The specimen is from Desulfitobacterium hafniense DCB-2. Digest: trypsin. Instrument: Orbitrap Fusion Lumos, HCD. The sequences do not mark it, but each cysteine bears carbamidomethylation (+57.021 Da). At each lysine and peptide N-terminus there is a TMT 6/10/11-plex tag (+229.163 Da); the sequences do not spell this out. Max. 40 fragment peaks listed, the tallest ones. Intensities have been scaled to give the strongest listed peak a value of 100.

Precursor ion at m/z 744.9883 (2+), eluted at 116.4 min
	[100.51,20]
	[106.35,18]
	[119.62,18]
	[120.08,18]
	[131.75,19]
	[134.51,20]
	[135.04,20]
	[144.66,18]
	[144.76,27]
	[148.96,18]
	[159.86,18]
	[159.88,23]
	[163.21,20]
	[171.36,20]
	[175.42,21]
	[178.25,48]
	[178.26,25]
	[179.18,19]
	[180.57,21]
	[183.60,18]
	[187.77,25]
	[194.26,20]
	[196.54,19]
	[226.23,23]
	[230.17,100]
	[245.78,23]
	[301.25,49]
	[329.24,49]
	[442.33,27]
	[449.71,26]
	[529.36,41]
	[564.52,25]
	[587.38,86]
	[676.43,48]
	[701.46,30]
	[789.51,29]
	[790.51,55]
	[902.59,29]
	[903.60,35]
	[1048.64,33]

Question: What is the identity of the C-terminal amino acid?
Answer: Lysine (K)

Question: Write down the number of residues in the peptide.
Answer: Number of residues: 9.

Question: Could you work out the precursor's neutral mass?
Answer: 1487.962 Da; that is (m/z − 1.00728) times 2.

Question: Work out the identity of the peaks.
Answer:
587.38,y3
329.24,b1
442.33,b2
529.36,b3
676.43,b4
789.51,b5
902.59,b6
301.25,a1
120.08,imm(F)
230.17,intact tag

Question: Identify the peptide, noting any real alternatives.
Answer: VLSFIIPNK
Estimated probability: 98%

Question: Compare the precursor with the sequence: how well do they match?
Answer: Referenced to the computed m/z of 744.9813, the error is +9.3 ppm.

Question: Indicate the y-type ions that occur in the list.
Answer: y3.